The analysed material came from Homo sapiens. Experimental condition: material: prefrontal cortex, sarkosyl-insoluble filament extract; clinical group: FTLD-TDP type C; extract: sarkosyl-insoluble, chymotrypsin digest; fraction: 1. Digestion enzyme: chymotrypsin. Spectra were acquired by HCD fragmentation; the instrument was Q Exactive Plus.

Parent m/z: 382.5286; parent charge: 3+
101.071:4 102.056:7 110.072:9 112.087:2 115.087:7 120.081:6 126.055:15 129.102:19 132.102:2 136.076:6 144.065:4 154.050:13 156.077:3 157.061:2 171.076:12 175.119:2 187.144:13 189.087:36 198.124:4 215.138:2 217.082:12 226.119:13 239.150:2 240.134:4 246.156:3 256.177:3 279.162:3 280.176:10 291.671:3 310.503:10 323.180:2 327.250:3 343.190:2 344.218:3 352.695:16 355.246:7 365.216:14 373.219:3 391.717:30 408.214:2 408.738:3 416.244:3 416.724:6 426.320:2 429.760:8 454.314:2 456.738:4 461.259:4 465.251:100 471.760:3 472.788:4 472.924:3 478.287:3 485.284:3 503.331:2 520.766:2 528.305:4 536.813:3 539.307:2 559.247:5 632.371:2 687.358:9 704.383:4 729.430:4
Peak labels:
ion	m/z
Q immonium	101.071
E immonium	102.056
R-NH3 immonium	112.087
F immonium	120.081
a2	189.087
internal PQ-CO	198.124
b2	217.082
internal PQ	226.119
y7^3	310.503
y5^2	352.695
y6-NH3^2	408.214
y6^2	416.724
y7-NH3^2	456.738
y3-NH3	461.259
y7^2	465.251
y3	478.287
y8-H2O^2	520.766
internal PERR	539.307
y5-NH3	687.358
y5	704.383
Potential peptides:
* SEPQPERRF (prob. 99%)
Matched intensity: 49% | Cleavages seen: 4 of 8 | Protein match: Serrate RNA effector molecule homolog (SRRT, Q9BXP5) | Protein's organism: Homo sapiens | Observed mass: 1144.564 Da